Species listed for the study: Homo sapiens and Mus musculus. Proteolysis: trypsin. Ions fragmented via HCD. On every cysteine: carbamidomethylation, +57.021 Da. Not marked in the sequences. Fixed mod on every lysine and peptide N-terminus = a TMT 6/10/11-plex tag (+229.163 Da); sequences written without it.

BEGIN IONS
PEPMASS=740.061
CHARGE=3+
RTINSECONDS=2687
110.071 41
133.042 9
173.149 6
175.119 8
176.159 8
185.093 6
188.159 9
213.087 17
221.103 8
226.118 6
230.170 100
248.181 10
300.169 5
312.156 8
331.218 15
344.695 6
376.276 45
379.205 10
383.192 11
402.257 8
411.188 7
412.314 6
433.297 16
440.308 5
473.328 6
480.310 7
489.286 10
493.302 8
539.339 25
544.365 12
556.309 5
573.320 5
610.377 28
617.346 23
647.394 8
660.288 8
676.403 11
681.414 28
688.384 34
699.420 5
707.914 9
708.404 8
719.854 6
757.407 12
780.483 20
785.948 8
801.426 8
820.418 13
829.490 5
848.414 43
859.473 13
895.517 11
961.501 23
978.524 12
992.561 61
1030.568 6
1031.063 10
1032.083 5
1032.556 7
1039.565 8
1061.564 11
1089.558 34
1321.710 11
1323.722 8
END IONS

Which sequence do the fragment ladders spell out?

Precursor m/z 740.061, charge 3+, neutral mass 2217.161 Da.

Reading the y ions from the C-terminus, with water plus a proton (19.018) as the start:
y1 376.276: +357.258 = K(+229.16)
y2 539.339: +163.063 = Y
y3 610.377: +71.038 = A
y4 681.414: +71.037 = A
y5 780.483: +99.069 = V
y6 895.517: +115.034 = D
y7 992.561: +97.044 = P
Interval from the last y ion to the full peptide (MH+): 1225.61 = residues left unassigned

For the b series, read from the N-terminus and start from a proton (1.007):
b1 331.218: +330.211 = T with the terminal +229.16
b2 402.257: +71.039 = A
b3 489.286: +87.029 = S
b4 617.346: +128.060 = Q
b5 688.384: +71.038 = A
b6 848.414: +160.030 = C(+57.02)
b7 961.501: +113.087 = L/I
b8 1089.558: +128.057 = Q

Given the precursor mass, the b ion at 1089.558 and the y ion at 992.561 break bonds that are 137.06 apart: H

Matched peptide: TASQACLQHPDVAAYK. Calculated mass: 2217.162 Da. The steps do not tell L from I, so the letters chosen there are not shown by the ladders.

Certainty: 99%
What each peak is:
- immonium H, 110.071
- immonium C(cam), 133.042
- int. PD-28, 185.093
- int. PD, 213.087
- tag ion, 230.170
- int. PDV, 312.156
- b_1, 331.218
- y_1, 376.276
- int. PDVA, 383.192
- b_2, 402.257
- b_3, 489.286
- y_2, 539.339
- y_8-18^2+, 556.309
- y_3, 610.377
- b_4, 617.346
- y_4, 681.414
- b_5, 688.384
- b_11^2+, 719.854
- y_5, 780.483
- y_12^2+, 801.426
- a_6, 820.418
- b_6, 848.414
- y_6, 895.517
- b_7, 961.501
- y_7, 992.561
- a_8, 1061.564
- b_8, 1089.558